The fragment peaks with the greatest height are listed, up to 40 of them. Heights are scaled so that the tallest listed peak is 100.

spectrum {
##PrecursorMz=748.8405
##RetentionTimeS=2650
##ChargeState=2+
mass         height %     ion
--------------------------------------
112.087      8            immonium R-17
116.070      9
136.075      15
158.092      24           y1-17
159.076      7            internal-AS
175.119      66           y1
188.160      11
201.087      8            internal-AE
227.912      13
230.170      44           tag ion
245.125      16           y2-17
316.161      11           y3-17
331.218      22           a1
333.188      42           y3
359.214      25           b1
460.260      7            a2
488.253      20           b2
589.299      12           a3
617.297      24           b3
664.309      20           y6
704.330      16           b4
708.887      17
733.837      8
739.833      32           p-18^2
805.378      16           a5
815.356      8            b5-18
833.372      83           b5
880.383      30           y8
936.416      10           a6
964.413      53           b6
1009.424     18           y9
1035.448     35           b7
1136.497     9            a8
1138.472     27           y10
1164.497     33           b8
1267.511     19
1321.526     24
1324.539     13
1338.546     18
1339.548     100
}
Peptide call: (+229.16)-EEESEMAEASR
Posterior probability: 99%
PTMs: a TMT 6/10/11-plex tag on the N-terminus
Elemental formula: C56[13C]4H98N15[15N]O26S
Calculated monoisotopic mass: 1495.6663 Da
Explained intensity: 75%
From protein: Transmembrane and coiled-coil domain-containing protein 4 (TMCO4, Q5TGY1)
Location: 168-178
Neutral mass: 1495.666 Da
Residues whose order the peaks leave open: A9-S10

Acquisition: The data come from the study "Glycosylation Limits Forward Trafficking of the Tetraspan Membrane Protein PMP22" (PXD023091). The sample material stems from Homo sapiens. The study asks how N-glycosylation and ER quality control factors limit plasma membrane trafficking of PMP22 and its Charcot-Marie-Tooth disease variants. Myc-tagged wild type, glycosylation-deficient N41Q and unstable L16P PMP22 were expressed in HEK293 cells and co-immunoprecipitated with anti-myc beads; interacting proteins were quantified by TMT 6-plex against mock (untagged) controls. Experimental condition: strain: HEK293; material: cell lysate; treatment: anti-myc co-immunoprecipitation (PMP22 bait); extract: anti-myc immunoprecipitate; method: TMT 6-plex, MudPIT LC-MS/MS. The peptides result from digestion with trypsin. MS/MS fragmentation: HCD.